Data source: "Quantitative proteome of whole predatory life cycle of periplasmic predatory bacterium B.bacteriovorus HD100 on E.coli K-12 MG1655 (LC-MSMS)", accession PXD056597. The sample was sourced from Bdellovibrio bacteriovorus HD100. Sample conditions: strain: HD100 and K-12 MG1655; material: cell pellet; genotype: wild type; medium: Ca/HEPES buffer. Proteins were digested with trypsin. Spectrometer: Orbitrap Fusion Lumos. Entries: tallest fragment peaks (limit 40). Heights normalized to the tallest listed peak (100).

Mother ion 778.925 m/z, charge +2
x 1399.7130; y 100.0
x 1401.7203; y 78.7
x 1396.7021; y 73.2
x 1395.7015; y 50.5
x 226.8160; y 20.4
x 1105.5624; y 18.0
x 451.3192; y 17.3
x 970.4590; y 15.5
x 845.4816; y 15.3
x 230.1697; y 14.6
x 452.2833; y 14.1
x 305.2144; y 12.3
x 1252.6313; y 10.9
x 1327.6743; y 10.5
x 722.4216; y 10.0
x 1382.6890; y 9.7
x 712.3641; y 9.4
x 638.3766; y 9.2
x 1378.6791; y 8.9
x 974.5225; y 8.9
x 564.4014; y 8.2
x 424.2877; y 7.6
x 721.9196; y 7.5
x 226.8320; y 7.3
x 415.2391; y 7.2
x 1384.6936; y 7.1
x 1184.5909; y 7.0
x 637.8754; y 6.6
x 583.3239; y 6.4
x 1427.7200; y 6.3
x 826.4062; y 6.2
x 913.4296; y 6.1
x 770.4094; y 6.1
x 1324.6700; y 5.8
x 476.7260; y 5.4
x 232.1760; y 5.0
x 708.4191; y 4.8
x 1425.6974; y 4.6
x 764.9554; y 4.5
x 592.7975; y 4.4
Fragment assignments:
  845.4816 y8
  974.5225 y9
  1105.5624 y10
  452.2833 b1
  583.3239 b2
  712.3641 b3
  826.4062 b4
  913.4296 b5
  970.4590 b6
  1184.5909 b8
  424.2877 a1
  770.4094 parent-17^2
  305.2144 tag ion
Ranking: {"(tmtpro)-FMENSGLTVVR": 0.99}
Modifications: a TMTpro tag on the N-terminus
Monoisotopic mass: 1555.8353 Da
Matched intensity: 21%
Bond coverage: 7 of 10
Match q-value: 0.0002
Source protein: Ribosomal protein L11 methyltransferase (prmA, Q6MI97)
Location: 275-285
Protein's organism: Bdellovibrio bacteriovorus
Residues the ladder does not order: L7-T8, V9-R11